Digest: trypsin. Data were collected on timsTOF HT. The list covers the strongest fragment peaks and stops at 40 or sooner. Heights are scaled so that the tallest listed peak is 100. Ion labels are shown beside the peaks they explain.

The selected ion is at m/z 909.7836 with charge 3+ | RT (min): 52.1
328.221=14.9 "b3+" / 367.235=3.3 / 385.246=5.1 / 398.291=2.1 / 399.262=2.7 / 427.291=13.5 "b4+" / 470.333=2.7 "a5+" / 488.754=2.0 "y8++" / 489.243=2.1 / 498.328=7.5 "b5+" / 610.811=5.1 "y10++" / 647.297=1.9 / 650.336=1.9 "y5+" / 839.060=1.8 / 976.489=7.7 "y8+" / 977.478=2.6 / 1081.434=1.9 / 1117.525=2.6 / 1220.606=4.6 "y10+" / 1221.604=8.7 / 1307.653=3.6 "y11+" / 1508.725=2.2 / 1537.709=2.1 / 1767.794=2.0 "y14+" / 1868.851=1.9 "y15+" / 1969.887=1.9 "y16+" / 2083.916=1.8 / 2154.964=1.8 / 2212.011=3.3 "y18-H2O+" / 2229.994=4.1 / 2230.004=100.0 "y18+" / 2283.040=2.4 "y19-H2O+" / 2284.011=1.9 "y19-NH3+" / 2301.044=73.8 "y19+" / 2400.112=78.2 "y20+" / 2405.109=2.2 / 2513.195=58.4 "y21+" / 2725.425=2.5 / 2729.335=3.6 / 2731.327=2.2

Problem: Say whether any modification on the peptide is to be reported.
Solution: Yes, the peptide has carbamidomethylation on C11 and carbamidomethylation on C19.

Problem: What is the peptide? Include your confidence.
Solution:
- TLIVAPYTTHC(cam)YSPFPTQC(cam)LMVK - almost certain, 99%

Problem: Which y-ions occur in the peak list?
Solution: y5, y8, y10, y11, y14, y15, y16, y18, y19, y20 and y21.

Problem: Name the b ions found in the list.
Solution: b3, b4 and b5.